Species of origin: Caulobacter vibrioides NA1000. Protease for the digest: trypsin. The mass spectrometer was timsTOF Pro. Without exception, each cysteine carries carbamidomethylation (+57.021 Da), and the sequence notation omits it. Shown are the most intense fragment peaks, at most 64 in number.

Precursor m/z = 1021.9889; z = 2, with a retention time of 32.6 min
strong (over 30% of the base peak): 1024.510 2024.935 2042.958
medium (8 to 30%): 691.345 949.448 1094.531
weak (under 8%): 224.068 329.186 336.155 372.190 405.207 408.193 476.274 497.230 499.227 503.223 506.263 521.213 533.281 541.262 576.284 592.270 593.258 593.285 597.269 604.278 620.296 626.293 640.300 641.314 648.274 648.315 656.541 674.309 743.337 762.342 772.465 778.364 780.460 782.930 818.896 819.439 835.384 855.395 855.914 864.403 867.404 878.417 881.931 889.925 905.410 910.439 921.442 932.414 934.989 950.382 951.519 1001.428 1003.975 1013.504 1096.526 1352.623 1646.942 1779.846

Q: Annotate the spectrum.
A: 533.281 (y5) | 648.315 (y6 +D) | 910.439 (y8 +YV) | 1094.531 (y10 +PS) | 1352.623 (y13 +SGN) | 818.896 (y16++ +VNA) | 889.925 (y18++ +AA) | 336.155 (b3 +TYA) | 506.263 (b5 +AV) | 620.296 (b6 +N) | 691.345 (b7 +A) | 778.364 (b8 +S) | 835.384 (b9 +G) | 949.448 (b10 +N) | 674.309 (b7-NH3) | 932.414 (b10-NH3) | 921.442 (a10) | 2042.958 (p) | 372.190 (int. VNAS)

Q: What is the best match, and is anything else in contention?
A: TYAAVNASGNPSYVDGFGPR
Estimated probability: 90%